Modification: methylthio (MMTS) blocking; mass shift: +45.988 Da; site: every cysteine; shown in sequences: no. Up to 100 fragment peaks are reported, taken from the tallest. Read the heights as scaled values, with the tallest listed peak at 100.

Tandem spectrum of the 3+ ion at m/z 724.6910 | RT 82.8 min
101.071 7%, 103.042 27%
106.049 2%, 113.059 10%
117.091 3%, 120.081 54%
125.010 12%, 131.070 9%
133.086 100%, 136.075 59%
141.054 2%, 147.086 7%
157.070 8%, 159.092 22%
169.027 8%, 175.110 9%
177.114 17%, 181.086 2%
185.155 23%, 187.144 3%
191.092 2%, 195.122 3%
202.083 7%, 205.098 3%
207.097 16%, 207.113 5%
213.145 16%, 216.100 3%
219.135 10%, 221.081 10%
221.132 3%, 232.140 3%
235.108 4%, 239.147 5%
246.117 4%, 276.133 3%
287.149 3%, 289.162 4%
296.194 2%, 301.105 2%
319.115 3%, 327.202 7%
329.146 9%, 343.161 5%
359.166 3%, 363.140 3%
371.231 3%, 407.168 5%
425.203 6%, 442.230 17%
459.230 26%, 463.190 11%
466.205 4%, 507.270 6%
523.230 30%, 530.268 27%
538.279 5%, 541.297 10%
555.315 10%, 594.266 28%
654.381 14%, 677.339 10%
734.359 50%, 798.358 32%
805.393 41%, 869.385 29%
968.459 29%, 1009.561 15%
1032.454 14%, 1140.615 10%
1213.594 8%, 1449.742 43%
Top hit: VLNDVLLQNMYAGFAGSM[+15.9949]GR
Estimated probability: 0.99
Mods: oxidation on M18; Molecular formula: C94H150N26O29S2; Mass error: +0.4 ppm; Explained intensity: 54%; Backbone bonds with an ion: 12 of 19; Neutral mass: 2171.051 Da; Order taken from the database: V1-N3, L7-N9, G13-F14, S17-M18, G19-R20
Ion assignments:
ion	m/z
y2	232.140
y4	466.205
y5	523.230
y6	594.266
y8	798.358
y9	869.385
y10	1032.454
b3	327.202
b4	442.230
b5	541.297
b6	654.381
b9	1009.561
b10	1140.615
y5-CH4SO	459.230
y6-CH4SO	530.268
y7-CH4SO	677.339
y8-CH4SO	734.359
y9-CH4SO	805.393
y10-CH4SO	968.459
b4-NH3	425.203
AGF internal	276.133
NDV internal	329.146
LND internal	343.161
immonium Q	101.071
immonium F	120.081
immonium Y	136.075

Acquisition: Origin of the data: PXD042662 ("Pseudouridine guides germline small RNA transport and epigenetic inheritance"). Species: Arabidopsis thaliana. Recorded for this sample: extract: anti-GFP immunoprecipitation. The peptides result from digestion with trypsin. The experiment used Orbitrap Exploris 480 as its mass spectrometer.